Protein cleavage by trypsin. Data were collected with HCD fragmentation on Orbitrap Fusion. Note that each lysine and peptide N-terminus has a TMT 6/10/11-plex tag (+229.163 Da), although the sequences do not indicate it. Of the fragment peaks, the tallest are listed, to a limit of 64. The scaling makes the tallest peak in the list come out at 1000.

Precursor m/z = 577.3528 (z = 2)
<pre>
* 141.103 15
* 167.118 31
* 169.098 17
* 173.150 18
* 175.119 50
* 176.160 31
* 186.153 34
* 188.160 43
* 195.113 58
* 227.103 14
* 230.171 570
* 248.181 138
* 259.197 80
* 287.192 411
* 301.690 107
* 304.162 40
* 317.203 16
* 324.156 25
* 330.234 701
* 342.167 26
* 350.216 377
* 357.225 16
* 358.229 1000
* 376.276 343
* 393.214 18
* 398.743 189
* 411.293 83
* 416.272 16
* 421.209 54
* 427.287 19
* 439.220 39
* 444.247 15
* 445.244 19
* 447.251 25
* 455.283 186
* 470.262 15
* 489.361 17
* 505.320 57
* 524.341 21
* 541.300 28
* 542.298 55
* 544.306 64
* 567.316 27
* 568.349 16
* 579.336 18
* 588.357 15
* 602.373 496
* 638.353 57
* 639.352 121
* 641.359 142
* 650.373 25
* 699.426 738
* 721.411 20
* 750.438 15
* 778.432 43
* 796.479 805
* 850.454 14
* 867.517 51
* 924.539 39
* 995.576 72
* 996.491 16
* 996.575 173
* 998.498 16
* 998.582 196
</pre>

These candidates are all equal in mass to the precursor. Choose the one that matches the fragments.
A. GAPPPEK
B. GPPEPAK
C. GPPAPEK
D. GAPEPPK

The answer is GAPPPEK, option A. b and y ions with a match: 12 for A, 4 for B, 6 for C and 10 for D.

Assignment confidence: high
Peak labels:
  376.28 y1
  505.32 y2
  602.37 y3
  699.43 y4
  350.22 y4^2
  796.48 y5
  398.74 y5^2
  867.52 y6
  287.19 b1
  358.23 b2
  455.28 b3
  778.43 b6
  259.20 a1
  330.23 a2
  427.29 a3
  750.44 a6
  568.35 prec-H2O^2
  141.10 internal AP-CO
  167.12 internal PP-CO
  169.10 internal AP
  195.11 internal PP
  227.10 internal PE
  324.16 internal PPE
  421.21 internal PPPE
  230.17 whole tag